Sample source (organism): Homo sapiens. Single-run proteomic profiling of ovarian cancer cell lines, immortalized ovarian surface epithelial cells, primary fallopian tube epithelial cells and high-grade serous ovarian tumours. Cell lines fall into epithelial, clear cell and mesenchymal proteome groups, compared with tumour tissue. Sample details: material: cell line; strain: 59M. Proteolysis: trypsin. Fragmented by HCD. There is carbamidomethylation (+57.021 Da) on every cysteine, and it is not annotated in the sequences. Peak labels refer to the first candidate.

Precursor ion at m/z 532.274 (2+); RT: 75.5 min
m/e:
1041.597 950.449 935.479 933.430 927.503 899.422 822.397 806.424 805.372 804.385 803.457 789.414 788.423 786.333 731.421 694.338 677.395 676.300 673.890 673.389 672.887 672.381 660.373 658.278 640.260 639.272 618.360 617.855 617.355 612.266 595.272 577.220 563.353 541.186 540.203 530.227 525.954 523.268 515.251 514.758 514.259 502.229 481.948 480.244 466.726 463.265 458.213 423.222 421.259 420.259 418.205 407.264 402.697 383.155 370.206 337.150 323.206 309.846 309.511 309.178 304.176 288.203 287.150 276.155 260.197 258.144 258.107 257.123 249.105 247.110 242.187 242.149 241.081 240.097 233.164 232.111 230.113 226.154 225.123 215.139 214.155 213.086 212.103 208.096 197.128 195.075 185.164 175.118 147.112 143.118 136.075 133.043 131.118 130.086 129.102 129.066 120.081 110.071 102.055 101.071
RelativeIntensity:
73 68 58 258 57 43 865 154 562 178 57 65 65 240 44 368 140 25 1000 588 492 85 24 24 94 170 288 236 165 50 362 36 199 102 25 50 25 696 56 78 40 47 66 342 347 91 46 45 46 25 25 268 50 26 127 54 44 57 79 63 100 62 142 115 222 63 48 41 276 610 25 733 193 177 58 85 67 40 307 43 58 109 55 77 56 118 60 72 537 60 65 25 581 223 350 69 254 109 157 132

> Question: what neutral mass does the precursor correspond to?
1062.533 Da, obtained as 2 × (m/z − 1.00728).

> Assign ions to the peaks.
imm. Q at 101.071, imm. E at 102.055, imm. F at 120.081, y1-H2O at 129.102, y1-NH3 at 130.086, y1 at 147.112, a2 at 214.155, b2-NH3 at 225.123, y4-NH3 2+ at 232.111, b2 at 242.149, int QQ at 257.123, y2-H2O at 258.144, y2 at 276.155, b3 at 370.206, y7-H2O 2+ at 402.697, y3 at 423.222, y8-H2O 2+ at 466.726, y4 at 480.244, precursor-H2O 2+ at 523.268, y5 at 595.272, y6 at 694.338, y7-H2O at 804.385, y7-NH3 at 805.372, y7 at 822.397, b8-H2O at 899.422, y8-NH3 at 933.430, y8 at 950.449

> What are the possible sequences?
LQQVDGFEK (secure, 99%)

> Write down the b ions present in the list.
b2 and b3.